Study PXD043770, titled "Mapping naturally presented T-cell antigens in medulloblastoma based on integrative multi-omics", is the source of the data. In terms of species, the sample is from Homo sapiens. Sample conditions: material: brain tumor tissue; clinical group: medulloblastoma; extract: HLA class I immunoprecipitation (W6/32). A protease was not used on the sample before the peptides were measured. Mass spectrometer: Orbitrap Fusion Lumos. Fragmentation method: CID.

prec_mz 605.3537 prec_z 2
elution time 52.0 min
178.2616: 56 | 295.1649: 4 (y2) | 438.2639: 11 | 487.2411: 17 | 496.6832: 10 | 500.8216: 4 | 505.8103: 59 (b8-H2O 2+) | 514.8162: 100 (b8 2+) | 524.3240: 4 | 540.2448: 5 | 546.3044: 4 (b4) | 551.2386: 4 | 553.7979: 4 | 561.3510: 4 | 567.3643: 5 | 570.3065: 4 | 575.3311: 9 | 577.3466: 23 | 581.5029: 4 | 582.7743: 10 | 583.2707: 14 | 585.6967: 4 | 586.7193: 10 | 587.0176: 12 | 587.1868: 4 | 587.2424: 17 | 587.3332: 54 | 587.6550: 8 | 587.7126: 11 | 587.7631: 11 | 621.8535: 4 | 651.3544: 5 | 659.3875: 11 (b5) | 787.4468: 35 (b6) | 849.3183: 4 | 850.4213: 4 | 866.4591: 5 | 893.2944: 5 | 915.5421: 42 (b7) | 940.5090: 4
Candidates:
1. REFILQKIY, probability 98%
Modifications: none
Molecular formula: C58H92N14O14
Calculated mass: 1208.6917 Da
Mass error: +0.9 ppm
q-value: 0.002
Source protein: Vacuolar protein sorting-associated protein 52 homolog (VPS52, Q8N1B4)
Position in protein: 239-247
Order taken from the database: R1-I4